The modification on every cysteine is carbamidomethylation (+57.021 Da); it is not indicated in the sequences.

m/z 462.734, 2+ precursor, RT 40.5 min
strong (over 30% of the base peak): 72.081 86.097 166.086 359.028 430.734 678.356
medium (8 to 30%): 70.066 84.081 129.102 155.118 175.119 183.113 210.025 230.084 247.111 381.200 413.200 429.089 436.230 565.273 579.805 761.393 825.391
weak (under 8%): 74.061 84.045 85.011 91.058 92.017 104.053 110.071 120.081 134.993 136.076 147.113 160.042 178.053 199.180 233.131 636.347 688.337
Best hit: VM[Oxidation]LENFR
How sure: very high, 99%
PTMs: oxidation on M2
Intensity explained: 62%
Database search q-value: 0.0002
Order taken from the database: N5-F6
Peaks accounted for: y1 (175.119); y3 (436.230); y4 (565.273); y5 (678.356); y6 (825.391); y6(2+) (413.200); b2 (247.111); y6-CH4SO (761.393); y6-CH4SO(2+) (381.200); b2-CH4SO (183.113); parent-CH4SO(2+) (430.734); imm. V (72.081); imm. E-H2O (84.045); imm. L/I (86.097); imm. M (104.053); imm. F (120.081)

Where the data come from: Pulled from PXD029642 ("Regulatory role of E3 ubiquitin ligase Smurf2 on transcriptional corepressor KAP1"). Organism: Homo sapiens. Experimental condition: strain: HEK293T; material: cells; genotype: FLAG-KAP1 overexpression. Digestion enzyme: trypsin. The instrument in this experiment was Q Exactive; ions were fragmented by HCD.